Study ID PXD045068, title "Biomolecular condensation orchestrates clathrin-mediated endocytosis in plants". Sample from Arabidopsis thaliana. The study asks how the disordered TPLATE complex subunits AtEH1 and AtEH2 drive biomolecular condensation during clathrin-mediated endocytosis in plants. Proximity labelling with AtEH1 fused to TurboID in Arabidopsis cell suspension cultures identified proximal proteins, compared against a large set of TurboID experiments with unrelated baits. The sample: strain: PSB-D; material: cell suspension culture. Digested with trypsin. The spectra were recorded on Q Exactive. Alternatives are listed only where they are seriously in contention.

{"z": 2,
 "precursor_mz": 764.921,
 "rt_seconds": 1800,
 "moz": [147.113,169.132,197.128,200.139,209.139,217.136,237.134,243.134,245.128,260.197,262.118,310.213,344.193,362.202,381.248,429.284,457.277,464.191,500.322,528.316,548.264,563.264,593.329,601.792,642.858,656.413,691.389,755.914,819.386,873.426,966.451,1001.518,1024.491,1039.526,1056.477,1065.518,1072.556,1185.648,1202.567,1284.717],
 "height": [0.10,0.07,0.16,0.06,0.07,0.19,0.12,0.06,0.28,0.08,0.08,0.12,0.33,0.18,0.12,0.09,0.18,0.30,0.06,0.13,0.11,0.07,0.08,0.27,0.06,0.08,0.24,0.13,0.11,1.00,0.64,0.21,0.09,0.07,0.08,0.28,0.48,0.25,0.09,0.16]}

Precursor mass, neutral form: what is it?
It comes to 1527.827 Da, via (m/z − 1.00728) × 2.

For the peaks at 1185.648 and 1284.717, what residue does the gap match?
That is a gap of 99.069, so it matches valine (V) (residue mass 99.068).

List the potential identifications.
FPVIAKPLDADGSAK
Match confidence: very strong, 99%

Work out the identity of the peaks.
m/z 147.113: y1
m/z 362.202: y4
m/z 548.264: y6
m/z 873.426: y9
m/z 1001.518: y10
m/z 1072.556: y11
m/z 1185.648: y12
m/z 593.329: y12++
m/z 1284.717: y13
m/z 642.858: y13++
m/z 691.389: y14++
m/z 245.128: b2
m/z 344.193: b3
m/z 457.277: b4
m/z 528.316: b5
m/z 656.413: b6
m/z 200.139: y2-H2O
m/z 217.136: a2
m/z 429.284: a4
m/z 500.322: a5
m/z 755.914: p-H2O++
m/z 169.132: PV-CO internal
m/z 197.128: PV internal
m/z 310.213: PVI internal
m/z 381.248: PVIA internal
Likely co-fragmented peptide: YYHVFSEGELER, 2+, precursor 764.86. Ions: b3 464.191, y7 819.386, y8 966.451, y9 1065.518, y10 1202.567